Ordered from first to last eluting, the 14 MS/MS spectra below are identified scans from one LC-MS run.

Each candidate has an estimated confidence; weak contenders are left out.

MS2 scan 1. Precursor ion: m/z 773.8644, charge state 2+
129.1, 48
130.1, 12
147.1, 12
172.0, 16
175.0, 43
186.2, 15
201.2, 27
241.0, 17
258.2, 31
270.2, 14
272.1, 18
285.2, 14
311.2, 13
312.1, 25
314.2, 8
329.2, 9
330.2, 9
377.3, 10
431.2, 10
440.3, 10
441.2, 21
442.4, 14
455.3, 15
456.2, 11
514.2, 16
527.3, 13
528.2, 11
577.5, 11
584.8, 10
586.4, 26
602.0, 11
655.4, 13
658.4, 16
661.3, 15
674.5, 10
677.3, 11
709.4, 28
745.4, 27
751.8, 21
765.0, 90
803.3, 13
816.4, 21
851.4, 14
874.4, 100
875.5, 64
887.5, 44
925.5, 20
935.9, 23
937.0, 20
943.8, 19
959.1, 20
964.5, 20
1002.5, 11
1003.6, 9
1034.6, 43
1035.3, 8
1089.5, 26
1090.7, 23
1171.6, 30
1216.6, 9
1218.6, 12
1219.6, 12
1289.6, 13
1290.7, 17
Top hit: QEAESQPCTSTLPR - 0.90
Marked peaks:
ion	m/z
y1	175.0
b2-NH3	241.0
b2	258.2
y2	272.1
b3-H2O	311.2
b3-NH3	312.1
b3	329.2
b4-NH3	441.2
y6	674.5
precursor-H2O++	765.0
y8	874.4
y8 isotope	875.5
y9	1002.5
y10	1089.5
y10 isotope	1090.7
y11	1218.6
y12	1289.6

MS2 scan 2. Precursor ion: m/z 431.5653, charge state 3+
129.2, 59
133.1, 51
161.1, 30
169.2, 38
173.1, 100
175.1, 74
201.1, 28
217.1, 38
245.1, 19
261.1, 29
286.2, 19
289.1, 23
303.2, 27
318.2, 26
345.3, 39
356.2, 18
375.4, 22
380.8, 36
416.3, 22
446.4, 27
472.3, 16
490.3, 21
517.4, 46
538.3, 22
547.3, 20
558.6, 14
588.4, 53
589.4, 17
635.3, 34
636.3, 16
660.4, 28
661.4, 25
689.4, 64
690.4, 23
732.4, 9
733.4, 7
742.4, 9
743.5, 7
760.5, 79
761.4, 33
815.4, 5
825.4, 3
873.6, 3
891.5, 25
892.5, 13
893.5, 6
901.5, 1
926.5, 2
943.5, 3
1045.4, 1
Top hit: GCQLMATATLKR - 0.90
Marked peaks:
ion	m/z
a2	133.1
b2	161.1
y1	175.1
a3	261.1
y2-NH3	286.2
b3	289.1
y2	303.2
y6++	345.3
y7++	380.8
y3	416.3
y8++	446.4
y4	517.4
y5	588.4
y5 isotope	589.4
y6	689.4
y6 isotope	690.4
y7-H2O	742.4
y7	760.5
y7 isotope	761.4
y8-H2O	873.6
y8	891.5
y8 isotope	892.5

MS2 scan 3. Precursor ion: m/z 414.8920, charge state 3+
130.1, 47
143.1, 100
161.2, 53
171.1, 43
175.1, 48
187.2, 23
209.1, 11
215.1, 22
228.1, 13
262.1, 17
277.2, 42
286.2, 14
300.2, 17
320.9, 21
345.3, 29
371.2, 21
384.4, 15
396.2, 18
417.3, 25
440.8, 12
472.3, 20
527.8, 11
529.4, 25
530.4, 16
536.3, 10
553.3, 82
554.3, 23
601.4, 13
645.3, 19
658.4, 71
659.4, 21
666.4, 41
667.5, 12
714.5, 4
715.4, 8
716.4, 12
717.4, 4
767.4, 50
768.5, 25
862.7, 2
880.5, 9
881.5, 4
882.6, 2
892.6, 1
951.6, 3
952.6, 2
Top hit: TSCALTIHAIGR - 0.90
Marked peaks:
ion	m/z
a2	161.2
b2-H2O	171.1
y1	175.1
y2-NH3	215.1
y5++	277.2
y3	345.3
y7++	384.4
y8++ or b9-H2O++	440.8
y10++	527.8
y5-NH3	536.3
y5	553.3
y5 isotope	554.3
y6	666.4
y6 isotope	667.5
y7	767.4
y7 isotope	768.5
y8	880.5
y8 isotope	881.5
y9	951.6
y9 isotope	952.6

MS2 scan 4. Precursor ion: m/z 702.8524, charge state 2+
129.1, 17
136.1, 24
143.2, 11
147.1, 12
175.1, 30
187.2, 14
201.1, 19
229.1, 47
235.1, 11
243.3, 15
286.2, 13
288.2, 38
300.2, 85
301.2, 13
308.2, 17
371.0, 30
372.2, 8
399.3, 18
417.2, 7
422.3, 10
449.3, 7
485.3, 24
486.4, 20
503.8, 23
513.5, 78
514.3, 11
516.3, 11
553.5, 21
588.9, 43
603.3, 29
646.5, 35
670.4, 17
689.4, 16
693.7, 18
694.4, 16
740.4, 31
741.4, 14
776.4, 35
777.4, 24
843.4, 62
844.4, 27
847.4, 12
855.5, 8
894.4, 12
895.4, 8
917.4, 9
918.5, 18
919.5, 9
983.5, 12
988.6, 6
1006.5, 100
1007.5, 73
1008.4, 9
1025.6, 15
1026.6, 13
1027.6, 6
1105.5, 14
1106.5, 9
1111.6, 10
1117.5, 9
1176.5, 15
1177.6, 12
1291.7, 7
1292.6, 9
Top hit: IDAVYCHSVELR - 0.90
Marked peaks:
ion	m/z
imm. Y	136.1
y1	175.1
a2	201.1
b2	229.1
y2	288.2
b3	300.2
y6++	371.0
b4	399.3
y3	417.2
y7++	422.3
y8++	503.8
y4	516.3
y9++	553.5
y10++	588.9
y5	603.3
y11++	646.5
precursor-H2O++	693.7
y6	740.4
y6 isotope	741.4
y7	843.4
y7 isotope	844.4
y8	1006.5
y8 isotope	1007.5
y9	1105.5
y9 isotope	1106.5
b10	1117.5
y10	1176.5
y10 isotope	1177.6
y11	1291.7

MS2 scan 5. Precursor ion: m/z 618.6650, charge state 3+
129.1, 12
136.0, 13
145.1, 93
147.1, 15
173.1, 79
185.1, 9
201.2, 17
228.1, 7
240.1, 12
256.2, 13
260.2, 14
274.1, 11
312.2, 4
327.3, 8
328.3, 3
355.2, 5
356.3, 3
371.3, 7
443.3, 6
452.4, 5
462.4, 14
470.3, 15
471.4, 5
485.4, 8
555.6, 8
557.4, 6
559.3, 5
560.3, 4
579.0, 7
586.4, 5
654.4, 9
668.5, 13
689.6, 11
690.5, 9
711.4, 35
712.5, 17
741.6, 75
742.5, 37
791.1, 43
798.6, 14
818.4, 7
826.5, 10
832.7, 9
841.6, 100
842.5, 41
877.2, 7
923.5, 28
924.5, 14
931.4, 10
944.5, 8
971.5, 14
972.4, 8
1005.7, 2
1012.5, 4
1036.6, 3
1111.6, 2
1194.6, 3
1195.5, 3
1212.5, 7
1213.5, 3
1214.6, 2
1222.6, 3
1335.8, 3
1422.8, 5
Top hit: TATVCGRELPDGPSPLLK - 0.90
Marked peaks:
ion	m/z
y1-H2O	129.1
a2	145.1
y1	147.1
b2	173.1
b3-H2O	256.2
y2	260.2
b3	274.1
y4-H2O	452.4
y9++	462.4
y4	470.3
y4 isotope	471.4
y16-H2O+++ or y16-NH3+++	555.6
y5	557.4
y6	654.4
y7	711.4
y7 isotope	712.5
y14++ or b15++	741.6
y15++	791.1
b8	818.4
y8	826.5
y16-H2O++	832.7
y16++	841.6
y17++	877.2
y9	923.5
y9 isotope	924.5
b9	931.4
y10	1036.6

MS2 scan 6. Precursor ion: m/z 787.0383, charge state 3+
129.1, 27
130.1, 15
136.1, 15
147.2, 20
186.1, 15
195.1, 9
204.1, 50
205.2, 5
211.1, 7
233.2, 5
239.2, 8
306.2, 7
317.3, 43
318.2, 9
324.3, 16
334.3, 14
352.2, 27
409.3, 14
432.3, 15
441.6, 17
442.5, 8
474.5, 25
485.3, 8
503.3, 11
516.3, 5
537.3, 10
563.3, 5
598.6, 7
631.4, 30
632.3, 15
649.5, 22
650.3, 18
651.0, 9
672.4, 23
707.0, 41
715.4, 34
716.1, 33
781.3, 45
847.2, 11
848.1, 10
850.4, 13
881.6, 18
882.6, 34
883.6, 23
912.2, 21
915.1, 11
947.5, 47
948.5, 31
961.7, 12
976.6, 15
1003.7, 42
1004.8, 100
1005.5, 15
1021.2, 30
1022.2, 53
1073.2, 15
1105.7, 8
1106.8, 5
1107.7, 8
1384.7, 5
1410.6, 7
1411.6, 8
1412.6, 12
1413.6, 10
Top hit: [+42.0106]-ATHGQTCARPMCIPPSYADLGK - 0.90
Marked peaks:
ion	m/z
y1-H2O	129.1
imm. Y	136.1
y1	147.2
y2-H2O	186.1
y2	204.1
y3	317.3
a3	324.3
b3	352.2
b4	409.3
y4	432.3
y9++	474.5
y5-H2O	485.3
y5	503.3
b5	537.3
b11++	598.6
b13++	707.0
y20+++	716.1
precursor-H2O+++	781.3
b16++	847.2
y8	850.4
y17++	912.2
y9	947.5
y9 isotope	948.5
y19++	1004.8
b19++	1022.2
y20++	1073.2
a13	1384.7
b13	1412.6
b13 isotope	1413.6

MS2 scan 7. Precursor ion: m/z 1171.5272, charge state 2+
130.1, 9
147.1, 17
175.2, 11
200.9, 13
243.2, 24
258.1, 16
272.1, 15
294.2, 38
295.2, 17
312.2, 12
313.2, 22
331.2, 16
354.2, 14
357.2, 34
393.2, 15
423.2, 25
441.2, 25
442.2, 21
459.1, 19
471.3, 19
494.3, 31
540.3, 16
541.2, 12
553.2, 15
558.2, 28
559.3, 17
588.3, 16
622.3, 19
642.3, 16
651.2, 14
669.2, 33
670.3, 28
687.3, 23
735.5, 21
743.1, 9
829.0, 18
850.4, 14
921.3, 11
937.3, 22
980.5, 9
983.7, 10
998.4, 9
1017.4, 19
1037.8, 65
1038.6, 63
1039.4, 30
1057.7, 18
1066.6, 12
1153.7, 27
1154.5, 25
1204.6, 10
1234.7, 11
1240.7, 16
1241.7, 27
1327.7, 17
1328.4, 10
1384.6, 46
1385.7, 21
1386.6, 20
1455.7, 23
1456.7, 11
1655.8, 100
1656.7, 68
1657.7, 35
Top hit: VEQNSEPCAGSSSESDLQTVFK - 0.90
Marked peaks:
ion	m/z
y1-NH3	130.1
y1	147.1
y2	294.2
b3	357.2
y3	393.2
b4	471.3
y4	494.3
b5-H2O	540.3
b5	558.2
y5	622.3
b6-H2O	669.2
b6	687.3
y6	735.5
y7	850.4
b10-NH3	998.4
y20++	1057.7
y9	1066.6
y10	1153.7
y11	1240.7
y12	1327.7
y13	1384.6
y13 isotope	1385.7
y14	1455.7
y14 isotope	1456.7
y16	1655.8
y16 isotope	1656.7

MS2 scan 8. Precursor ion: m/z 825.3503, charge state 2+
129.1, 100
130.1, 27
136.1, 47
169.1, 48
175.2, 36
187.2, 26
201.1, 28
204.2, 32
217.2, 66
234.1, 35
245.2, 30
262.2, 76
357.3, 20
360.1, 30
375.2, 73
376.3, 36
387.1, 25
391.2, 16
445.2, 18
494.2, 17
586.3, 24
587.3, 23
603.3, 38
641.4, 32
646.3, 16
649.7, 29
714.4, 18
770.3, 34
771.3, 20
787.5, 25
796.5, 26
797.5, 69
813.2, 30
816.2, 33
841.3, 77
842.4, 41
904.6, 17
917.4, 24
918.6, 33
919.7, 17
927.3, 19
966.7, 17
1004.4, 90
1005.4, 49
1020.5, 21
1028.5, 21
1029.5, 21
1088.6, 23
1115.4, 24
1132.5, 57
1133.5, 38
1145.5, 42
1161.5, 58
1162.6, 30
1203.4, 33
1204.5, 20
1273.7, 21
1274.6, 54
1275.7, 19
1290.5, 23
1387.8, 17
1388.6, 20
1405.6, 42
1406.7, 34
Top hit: IMDSAQYAEFCESR - 0.90
Marked peaks:
ion	m/z
imm. Y	136.1
y1	175.2
a2	217.2
b2	245.2
y2	262.2
b3	360.1
y3	391.2
y4	494.2
y5	641.4
b6	646.3
y6	770.3
y6 isotope	771.3
precursor-H2O++	816.2
y7	841.3
y7 isotope	842.4
y8	1004.4
y8 isotope	1005.4
y9-NH3	1115.4
y9	1132.5
y9 isotope	1133.5
y10	1203.4
y10 isotope	1204.5
y11	1290.5
b12	1388.6
y12	1405.6
y12 isotope	1406.7

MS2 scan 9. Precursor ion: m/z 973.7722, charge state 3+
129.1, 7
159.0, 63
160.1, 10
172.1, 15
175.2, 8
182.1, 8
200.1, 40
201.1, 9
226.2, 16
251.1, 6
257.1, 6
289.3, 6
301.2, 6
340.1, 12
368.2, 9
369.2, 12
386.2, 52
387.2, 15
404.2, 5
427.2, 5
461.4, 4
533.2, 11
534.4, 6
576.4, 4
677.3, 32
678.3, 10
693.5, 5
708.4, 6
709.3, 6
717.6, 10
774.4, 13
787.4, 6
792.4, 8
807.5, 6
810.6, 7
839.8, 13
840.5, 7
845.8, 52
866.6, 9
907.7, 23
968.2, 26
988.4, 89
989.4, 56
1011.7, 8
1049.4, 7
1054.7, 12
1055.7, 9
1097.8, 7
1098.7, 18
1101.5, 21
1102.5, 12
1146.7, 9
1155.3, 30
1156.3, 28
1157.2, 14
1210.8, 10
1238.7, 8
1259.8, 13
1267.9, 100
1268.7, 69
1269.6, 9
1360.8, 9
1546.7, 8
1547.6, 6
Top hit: QAWPQNSSSCGTEGTFHLPVDTGTENR - 0.90
Marked peaks:
ion	m/z
imm. W	159.0
a2	172.1
y1	175.2
b2-H2O	182.1
b2	200.1
y2	289.3
b3-H2O	368.2
b3-NH3	369.2
b3	386.2
b3 isotope	387.2
y5	576.4
y6	677.3
y6 isotope	678.3
y12++	693.5
b14++	717.6
y7	792.4
y24+++	845.8
y25+++ or y17-NH3++	907.7
y9	988.4
y9 isotope	989.4
y20++	1054.7
y21++	1097.8
y10	1101.5
y10 isotope	1102.5
y22++	1155.3
y11	1238.7
y24++	1267.9
y25++	1360.8

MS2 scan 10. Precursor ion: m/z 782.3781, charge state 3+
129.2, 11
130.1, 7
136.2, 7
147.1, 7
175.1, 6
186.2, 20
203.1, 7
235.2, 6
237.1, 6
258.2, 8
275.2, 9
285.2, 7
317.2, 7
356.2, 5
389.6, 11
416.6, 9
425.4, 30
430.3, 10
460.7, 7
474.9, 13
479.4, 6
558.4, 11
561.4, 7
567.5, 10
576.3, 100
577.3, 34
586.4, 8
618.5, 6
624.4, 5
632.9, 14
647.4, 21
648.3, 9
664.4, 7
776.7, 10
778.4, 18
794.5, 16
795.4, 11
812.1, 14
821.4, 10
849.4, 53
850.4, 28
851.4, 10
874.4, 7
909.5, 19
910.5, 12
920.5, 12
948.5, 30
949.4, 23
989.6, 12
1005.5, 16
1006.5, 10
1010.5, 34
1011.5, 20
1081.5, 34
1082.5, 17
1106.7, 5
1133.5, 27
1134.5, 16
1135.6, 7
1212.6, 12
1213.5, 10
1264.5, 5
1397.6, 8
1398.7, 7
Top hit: VRYAACNAVGQMATDFAPGFQK - 0.90
Marked peaks:
ion	m/z
imm. Y	136.2
y1	147.1
y2-NH3	258.2
y2	275.2
b7++	389.6
b8++	425.4
b9++	474.9
y4	479.4
b5	561.4
b11++	567.5
y5	576.3
y5 isotope	577.3
b12++	632.9
y6	647.4
y6 isotope	648.3
b6	664.4
b7	778.4
y7	794.5
a8	821.4
b8	849.4
b8 isotope	850.4
y8	909.5
y8 isotope	910.5
a9	920.5
b9	948.5
b9 isotope	949.4
b10	1005.5
b10 isotope	1006.5
y9	1010.5
y9 isotope	1011.5
y10	1081.5
y10 isotope	1082.5
b11	1133.5
b11 isotope	1134.5
y11	1212.6
y11 isotope	1213.5
b12	1264.5
y13	1397.6
y13 isotope	1398.7

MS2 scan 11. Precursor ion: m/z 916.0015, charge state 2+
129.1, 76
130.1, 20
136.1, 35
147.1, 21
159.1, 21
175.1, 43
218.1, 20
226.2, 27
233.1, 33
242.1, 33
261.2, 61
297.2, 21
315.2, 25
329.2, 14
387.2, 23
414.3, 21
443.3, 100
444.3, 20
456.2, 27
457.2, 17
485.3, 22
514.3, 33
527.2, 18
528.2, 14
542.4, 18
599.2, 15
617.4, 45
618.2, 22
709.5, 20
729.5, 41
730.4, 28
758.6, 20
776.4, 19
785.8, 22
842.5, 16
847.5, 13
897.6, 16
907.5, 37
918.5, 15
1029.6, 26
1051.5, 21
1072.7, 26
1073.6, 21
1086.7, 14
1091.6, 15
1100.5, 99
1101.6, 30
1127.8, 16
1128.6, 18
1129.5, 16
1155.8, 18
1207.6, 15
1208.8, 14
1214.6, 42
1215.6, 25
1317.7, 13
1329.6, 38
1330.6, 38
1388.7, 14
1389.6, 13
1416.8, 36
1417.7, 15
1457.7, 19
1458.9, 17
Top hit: FLLKDGQLWLCAPQAK - 0.90
Marked peaks:
ion	m/z
y1-H2O	129.1
y1	147.1
imm. W	159.1
y2	218.1
a2	233.1
b2	261.2
y3-NH3	329.2
y4	443.3
y4 isotope	444.3
b4-NH3	485.3
y5	514.3
y6 or b5	617.4
y13++	729.5
y7	730.4
y15++	842.5
y9	1029.6
y11	1214.6
y11 isotope	1215.6
b11	1317.7
y12	1329.6
y12 isotope	1330.6
b12	1388.7
b12 isotope	1389.6
y13	1457.7
y13 isotope	1458.9

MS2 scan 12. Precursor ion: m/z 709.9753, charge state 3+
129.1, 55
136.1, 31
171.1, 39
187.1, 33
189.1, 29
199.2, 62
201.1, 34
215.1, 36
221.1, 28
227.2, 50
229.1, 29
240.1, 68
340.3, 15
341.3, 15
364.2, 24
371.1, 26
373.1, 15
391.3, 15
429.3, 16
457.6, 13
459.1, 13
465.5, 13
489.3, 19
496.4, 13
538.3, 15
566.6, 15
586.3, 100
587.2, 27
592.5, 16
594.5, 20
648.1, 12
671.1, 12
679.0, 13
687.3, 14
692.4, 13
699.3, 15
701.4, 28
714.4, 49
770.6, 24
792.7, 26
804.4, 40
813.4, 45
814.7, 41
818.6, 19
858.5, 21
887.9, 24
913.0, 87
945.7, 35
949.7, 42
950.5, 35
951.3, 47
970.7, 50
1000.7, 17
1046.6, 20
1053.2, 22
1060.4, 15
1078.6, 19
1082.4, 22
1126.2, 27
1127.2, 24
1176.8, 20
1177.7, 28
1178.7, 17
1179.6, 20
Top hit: STDPDRFQVMFCYFEDK - 0.90
Marked peaks:
ion	m/z
y1-H2O	129.1
imm. Y	136.1
b2-H2O	171.1
b2	189.1
y3-H2O or a4	373.1
y3	391.3
y4	538.3
y5	701.4
b12++	714.4
y6	804.4
y14++	913.0
y7	951.3
y15++	970.7
b9	1046.6
y8	1082.4
b10	1177.7
b10 isotope	1178.7

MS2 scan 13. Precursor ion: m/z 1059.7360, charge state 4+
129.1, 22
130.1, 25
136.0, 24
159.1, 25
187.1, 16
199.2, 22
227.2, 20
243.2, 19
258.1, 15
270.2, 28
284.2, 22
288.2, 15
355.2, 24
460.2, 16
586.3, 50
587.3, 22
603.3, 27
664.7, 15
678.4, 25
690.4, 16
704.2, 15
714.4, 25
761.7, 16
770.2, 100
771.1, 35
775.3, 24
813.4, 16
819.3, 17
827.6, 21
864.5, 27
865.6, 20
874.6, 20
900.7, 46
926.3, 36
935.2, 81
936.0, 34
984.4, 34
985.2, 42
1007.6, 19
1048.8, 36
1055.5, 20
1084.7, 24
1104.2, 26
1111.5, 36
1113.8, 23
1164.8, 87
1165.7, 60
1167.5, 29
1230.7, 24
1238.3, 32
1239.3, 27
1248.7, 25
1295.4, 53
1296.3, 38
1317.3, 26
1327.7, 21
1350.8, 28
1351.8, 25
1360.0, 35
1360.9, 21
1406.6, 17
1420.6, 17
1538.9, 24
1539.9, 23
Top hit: ATDPSMSEQDWSAIQNFCEQVNTDPNGPTHAPWLLAHK - 0.90
Marked peaks:
ion	m/z
y1-H2O	129.1
y1-NH3	130.1
imm. W	159.1
b3-H2O	270.2
y2	284.2
b3	288.2
y3	355.2
b6	603.3
y12++	664.7
b7	690.4
y14++	770.2
b8	819.3
y15++	827.6
y7	864.5
y17++	935.2
y19++	1048.8
y20-H2O++	1104.2
y21++	1164.8
y22++	1238.3
y23++	1295.4
y12	1327.7
b13	1406.6
y14	1538.9
y14 isotope	1539.9

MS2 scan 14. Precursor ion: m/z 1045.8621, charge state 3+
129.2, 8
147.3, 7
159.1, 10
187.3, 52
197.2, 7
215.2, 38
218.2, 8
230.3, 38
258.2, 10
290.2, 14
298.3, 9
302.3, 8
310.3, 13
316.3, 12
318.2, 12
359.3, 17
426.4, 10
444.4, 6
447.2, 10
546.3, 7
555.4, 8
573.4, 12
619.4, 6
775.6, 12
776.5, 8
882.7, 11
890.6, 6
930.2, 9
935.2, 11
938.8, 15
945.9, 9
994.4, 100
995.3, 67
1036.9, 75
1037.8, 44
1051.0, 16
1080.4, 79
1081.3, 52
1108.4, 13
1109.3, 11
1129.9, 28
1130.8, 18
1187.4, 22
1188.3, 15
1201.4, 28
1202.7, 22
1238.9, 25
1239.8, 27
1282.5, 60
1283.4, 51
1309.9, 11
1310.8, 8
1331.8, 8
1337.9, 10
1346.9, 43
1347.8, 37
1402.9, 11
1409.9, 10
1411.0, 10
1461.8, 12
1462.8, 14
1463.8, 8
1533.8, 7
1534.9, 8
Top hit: TLTQESCDVSPVLTQAMEALQDRPVLYK - 0.90
Marked peaks:
ion	m/z
y1-H2O	129.2
y1	147.3
a2	187.3
b2-H2O	197.2
b2	215.2
b3-H2O	298.3
y2 or y5++	310.3
b3	316.3
b4-H2O	426.4
b4	444.4
b5-H2O	555.4
b5	573.4
y5	619.4
y6	775.6
y6 isotope	776.5
y7	890.6
y16++	938.8
y18++	1036.9
y19++	1080.4
y20++	1129.9
y21++	1187.4
y10	1202.7
y22++	1238.9
y23++	1282.5
y11	1331.8
y24++	1346.9
y12	1462.8
y12 isotope	1463.8
y13	1533.8
y13 isotope	1534.9

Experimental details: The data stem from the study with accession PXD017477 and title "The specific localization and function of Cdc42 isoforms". Organism: Homo sapiens. The study asks whether the two splice isoforms of CDC42, the ubiquitous (CDC42u) and the brain isoform (CDC42b), bind different partners. GFP-tagged constitutively active forms of each isoform, and a GFP-only control, were expressed in HEK cells and pulled down with GFP-Trap beads. Co-precipitated proteins were identified by LC-MS/MS with 4 replicates per condition. Digest: trypsin. Peptides were fragmented with HCD and the spectra were recorded on Orbitrap Fusion. Fragment masses are of low resolution, good to about 0.5 m/z.